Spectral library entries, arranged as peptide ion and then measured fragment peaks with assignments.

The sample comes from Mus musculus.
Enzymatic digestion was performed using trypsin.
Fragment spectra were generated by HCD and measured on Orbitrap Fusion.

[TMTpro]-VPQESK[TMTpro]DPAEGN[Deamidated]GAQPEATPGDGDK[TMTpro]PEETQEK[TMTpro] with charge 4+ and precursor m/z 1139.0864
1768.962   9 [y10]
1581.269   8 [y25++]
1467.081   9
1458.696   7
1392.810   11 [b7]
1384.026   11 [y31+++]
1346.677   8 [y20++]
1282.648   7 [y18++]
1258.660   9 [b19++]
1249.282   8
1237.689   6
1218.629   35 [y17++]
1208.625   8
1181.327   6
1164.607   19 [y7]
1135.083   9
1134.845   9 [prec-NH3++++]
1124.575   7
1121.318   10
1070.051   11 [y14++]
1059.552   20 [b15++]
1019.537   44 [y13++]
995.522   7 [b14++]
989.526   30 [PQESK[TMTpro]D internal]
960.011   10 [b13++]
931.495   43 [b12++]
884.984   26 [y10++]
884.492   7
874.482   9
845.476   14 [b5]
809.471   8 [y4]
807.981   7
798.961   40 [y8++]
798.456   6
758.439   8 [b4]
696.905   75 [b7++]
696.404   12
639.392   6 [b6++]
476.897   9
476.863   8
476.824   7
476.653   6
451.322   12 [y1]
424.285   6
413.501   5
404.285   100 [b1]
399.186   6 [PEAT internal]
388.291   7
376.290   23 [a1]
358.604   5
315.667   5
305.216   25 [whole tag]
304.231   6
298.141   9 [PAE internal]
290.304   5
289.198   5
275.036   5
270.185   5
259.585   5
230.171   14
208.697   5
173.504   45
173.494   31
138.055   6
Estimated confidence: fairly confident

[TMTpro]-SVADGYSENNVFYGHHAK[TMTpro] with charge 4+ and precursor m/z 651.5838
1163.629   7 [y7]
1113.540   3 [b8]
1016.562   9 [y6]
984.497   6 [b7]
966.487   9 [b7-H2O]
897.466   23 [b6]
869.471   14 [a6]
853.934   14 [y12++]
853.498   11 [y5]
845.422   9 [y12-NH3++]
815.902   3
810.417   6 [y11++]
801.911   6 [y11-NH3++]
796.477   6 [y4]
745.896   13 [y10++]
737.382   4 [y10-NH3++]
734.402   100 [b5]
733.403   5
688.875   9 [y9++]
677.381   39 [b4]
672.368   5
659.417   43 [y3]
631.853   16 [y8++]
619.840   17
614.284   4
587.311   4
582.319   36 [y7++]
579.380   8
573.314   4
562.353   34 [b3]
522.358   41 [y2]
508.785   16 [y6++]
505.219   3 [FYGH internal]
491.316   42 [b2]
477.224   4
473.306   7 [b2-H2O]
463.321   7 [a2]
451.321   32 [y1]
428.142   4
427.252   10 [y5++]
409.734   5
398.742   11 [y4++]
392.247   24 [b1]
388.289   4
367.704   6
361.150   4
339.194   6
330.212   17 [y3++]
328.161   6 [NNV internal]
305.215   8 [whole tag]
290.114   8
281.680   4
244.093   4 [EN internal]
230.170   6
229.093   7 [NN internal]
217.082   8 [SE internal]
199.071   4 [SE-H2O internal]
193.097   7
189.087   6 [SE-CO internal]
187.071   5 [AD internal]
173.498   12
136.076   92 [immonium Y]
110.071   16 [immonium H]
102.055   5 [immonium E]
Estimated confidence: confident

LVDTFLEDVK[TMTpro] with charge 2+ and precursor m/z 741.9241
1327.743   14
1326.749   10
1324.725   9
1322.728   14
1321.721   5
1271.688   7
1073.631   5
1055.616   11
1054.612   7 [y6]
960.554   6
959.551   6
907.544   35 [y5]
888.510   6
794.535   6
794.460   55 [y4]
776.444   16 [y4-H2O]
775.430   12
750.447   6
665.417   53 [y3]
661.387   7
576.304   7 [b5]
558.291   6 [b5-H2O]
550.390   55 [y2]
548.307   7 [a5]
546.358   6
508.343   9
477.235   12 [DTFL internal]
459.224   4
451.321   100 [y1]
444.760   11
435.226   5
433.274   8
429.235   10 [b4]
418.298   6
417.214   5
411.225   14 [b4-H2O]
404.285   5
388.290   7
364.151   22 [DTF internal]
362.208   7 [TFL internal]
346.140   33 [DTF-H2O internal]
328.188   17 [b3]
318.145   5
316.150   5 [VDT internal]
315.207   9
305.216   16 [whole tag]
298.140   11 [VDT-H2O internal]
287.212   6
261.160   10 [FL internal]
249.124   11 [TF internal]
243.134   6 [LE internal]
233.180   5
233.165   12 [FL-CO internal]
232.178   5
230.170   13
221.129   10 [TF-CO internal]
217.082   25 [DT internal]
213.160   28 [b2]
199.072   5 [DT-H2O internal]
185.165   39 [a2]
175.119   5
173.498   39
136.076   6
120.081   27 [immonium F]
Estimated confidence: confident

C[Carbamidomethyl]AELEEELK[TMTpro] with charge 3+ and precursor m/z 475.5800
1231.238   2
786.487   2
769.794   2
749.391   2
735.410   2
732.288   3 [b6]
693.444   2 [y3]
675.440   3 [y3-H2O]
674.438   2
619.207   4
603.244   7 [b5]
564.406   22 [y2]
548.374   4
490.162   4
472.152   5
456.195   2 [b4-H2O]
452.250   5
451.321   100 [y1]
450.318   12
446.209   3
445.140   4
401.113   5
388.290   8
372.178   5 [ELE internal]
361.119   58 [b3]
354.167   2 [ELE-H2O internal]
352.115   2
347.239   2
343.108   6 [b3-H2O]
333.123   3 [a3]
314.173   3 [AEL internal]
305.216   10 [whole tag]
293.756   2
290.081   4
282.708   2 [y2++]
280.063   2
272.071   2
259.093   7 [EE internal]
252.099   2
243.135   6 [EL internal]
241.083   13 [EE-H2O internal]
233.181   2
232.076   19 [b2]
230.171   6
223.579   2
215.140   6 [EL-CO internal]
215.049   2
214.768   2
213.088   3
204.081   13 [a2]
201.087   3 [AE internal]
197.129   8
192.049   2
187.054   3
186.265   2
180.941   2
175.120   2
173.500   21
159.356   2
141.066   3
136.076   5
120.081   2
110.072   10
102.055   31 [immonium E]
Estimated confidence: confident